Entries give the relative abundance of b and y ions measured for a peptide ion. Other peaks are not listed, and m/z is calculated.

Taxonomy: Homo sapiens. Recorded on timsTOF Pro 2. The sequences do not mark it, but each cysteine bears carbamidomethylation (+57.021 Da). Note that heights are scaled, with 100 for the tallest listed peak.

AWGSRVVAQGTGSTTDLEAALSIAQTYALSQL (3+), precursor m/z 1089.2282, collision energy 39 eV
347.193 / 27 "y3",
460.277 / 30 "y4",
531.314 / 45 "y5",
694.377 / 16 "y6",
756.415 / 24 "b7",
795.425 / 21 "y7",
827.452 / 37 "b8",
844.424 / 38 "b17(2+)",
908.945 / 25 "b18(2+)",
944.463 / 36 "b19(2+)",
979.982 / 43 "b20(2+)",
994.520 / 23 "y9",
1036.524 / 56 "b21(2+)",
1080.040 / 45 "b22(2+)",
1136.582 / 41 "b23(2+)",
1172.101 / 100 "b24(2+)",
1194.636 / 38 "y11",
1236.130 / 41 "b25(2+)",
1286.654 / 48 "b26(2+)",
1307.721 / 19 "y12",
1476.270 / 4 "y29(2+)",
1504.780 / 49 "y30(2+)"

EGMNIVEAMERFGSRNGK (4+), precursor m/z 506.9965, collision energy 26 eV
432.155 / 23 "b4",
461.254 / 23 "y8(2+)",
525.776 / 38 "y9(2+)",
545.239 / 14 "b5",
591.296 / 29 "y10(2+)",
626.814 / 100 "y11(2+)",
691.336 / 78 "y12(2+)",
740.870 / 29 "y13(2+)",
765.400 / 16 "y7",
797.412 / 22 "y14(2+)",
1181.584 / 19 "y10"

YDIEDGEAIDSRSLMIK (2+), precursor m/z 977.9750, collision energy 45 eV
391.237 / 48 "y3",
504.321 / 100 "y4",
521.224 / 8 "b4",
591.353 / 25 "y5",
636.251 / 35 "b5",
693.273 / 31 "b6",
822.315 / 94 "b7",
834.487 / 75 "y7",
893.352 / 82 "b8",
949.514 / 92 "y8",
1062.598 / 69 "y9",
1121.463 / 39 "b10",
1319.699 / 55 "y12",
1564.713 / 47 "b14"

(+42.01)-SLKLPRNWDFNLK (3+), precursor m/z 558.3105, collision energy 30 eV
260.197 / 48 "y2",
369.237 / 71 "b6(2+)",
426.259 / 51 "b7(2+)",
484.313 / 32 "b4",
521.308 / 24 "y4",
576.812 / 76 "b9(2+)",
595.309 / 69 "y9(2+)",
636.335 / 30 "y5",
650.346 / 67 "b10(2+)",
651.851 / 100 "y10(2+)",
707.367 / 29 "b11(2+)",
715.899 / 78 "y11(2+)",
763.909 / 4 "b12(2+)",
772.441 / 31 "y12(2+)",
936.457 / 21 "y7",
1413.727 / 18 "b11"

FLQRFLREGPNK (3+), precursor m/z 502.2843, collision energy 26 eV
261.160 / 15 "b2",
273.163 / 19 "b4(2+)",
415.230 / 13 "y4",
480.767 / 17 "y8(2+)",
481.290 / 18 "b7(2+)",
544.273 / 10 "y5",
545.319 / 18 "b4",
545.811 / 27 "b8(2+)",
558.817 / 27 "y9(2+)",
574.322 / 39 "b9(2+)",
622.847 / 56 "y10(2+)",
622.849 / 34 "b10(2+)",
679.389 / 15 "y11(2+)",
679.870 / 100 "b11(2+)",
692.388 / 9 "b5",
700.374 / 17 "y6",
805.472 / 10 "b6",
960.526 / 6 "y8"

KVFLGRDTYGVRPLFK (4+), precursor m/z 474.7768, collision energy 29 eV
294.181 / 46 "y2",
504.318 / 65 "y4",
540.814 / 49 "y9(2+)",
569.306 / 100 "b10(2+)",
618.840 / 76 "b11(2+)",
660.419 / 29 "y5",
676.378 / 84 "y11(2+)",
701.446 / 48 "b6",
704.888 / 90 "y12(2+)",
761.430 / 88 "y13(2+)",
801.959 / 6 "b14(2+)",
816.509 / 50 "y7",
834.965 / 52 "y14(2+)",
1080.584 / 49 "b9",
1080.620 / 45 "y9"

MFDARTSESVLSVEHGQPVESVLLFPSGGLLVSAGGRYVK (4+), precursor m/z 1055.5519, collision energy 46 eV
513.221 / 68 "b9(2+)",
562.756 / 66 "b10(2+)",
619.298 / 62 "b11(2+)",
622.367 / 44 "y5",
730.915 / 100 "y15(2+)",
776.869 / 59 "b14(2+)",
837.458 / 41 "y8",
937.939 / 41 "b17(2+)",
1100.521 / 38 "b20(2+)",
1124.639 / 52 "y22(2+)",
1250.113 / 68 "b23(2+)",
1363.769 / 21 "y14",
1380.189 / 37 "b25(2+)",
1423.689 / 35 "b13",
1460.822 / 61 "y15"

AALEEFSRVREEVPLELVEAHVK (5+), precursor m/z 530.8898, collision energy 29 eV
341.698 / 100 "y6(2+)",
383.240 / 39 "y3",
454.277 / 66 "y4",
462.761 / 6 "y8(2+)",
583.320 / 41 "y5",
661.319 / 36 "b6",
682.388 / 61 "y6",
709.357 / 62 "b12(2+)",
746.406 / 82 "y13(2+)",
758.891 / 76 "b13(2+)",
795.472 / 50 "y7",
863.960 / 88 "b15(2+)",
924.515 / 27 "y8",
928.481 / 98 "b16(2+)"

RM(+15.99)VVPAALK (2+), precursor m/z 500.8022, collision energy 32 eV
260.197 / 34 "y2",
331.234 / 32 "y3",
402.271 / 29 "y4",
403.212 / 33 "b3",
499.324 / 32 "y5",
502.281 / 46 "b4",
670.370 / 45 "b6",
697.461 / 25 "y7",
741.408 / 100 "b7",
844.496 / 17 "y8",
854.492 / 9 "b8"

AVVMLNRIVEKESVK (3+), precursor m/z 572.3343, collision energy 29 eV
270.181 / 22 "b3",
333.213 / 18 "y3",
392.729 / 18 "b7(2+)",
401.222 / 14 "b4",
409.735 / 26 "y7(2+)",
462.256 / 26 "y4",
544.327 / 33 "y9(2+)",
590.351 / 19 "y5",
601.349 / 23 "y10(2+)",
628.349 / 19 "b6",
657.891 / 69 "y11(2+)",
719.393 / 28 "y6",
723.411 / 72 "y12(2+)",
772.945 / 100 "y13(2+)",
784.450 / 17 "b7",
818.462 / 17 "y7",
822.479 / 32 "y14(2+)",
897.534 / 18 "b8",
931.546 / 13 "y8",
1125.645 / 17 "b10"

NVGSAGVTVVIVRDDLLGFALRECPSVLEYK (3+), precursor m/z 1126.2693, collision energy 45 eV
310.176 / 97 "y2",
358.172 / 70 "b4",
439.219 / 89 "y3",
486.231 / 82 "b6",
640.819 / 27 "y10(2+)",
684.386 / 56 "b14(2+)",
854.983 / 89 "b17(2+)",
948.008 / 49 "y16(2+)",
995.487 / 100 "y8",
1005.522 / 56 "y17(2+)",
1124.529 / 49 "y9",
1127.139 / 80 "b22(2+)",
1413.253 / 35 "b27(2+)",
1534.316 / 71 "b29(2+)"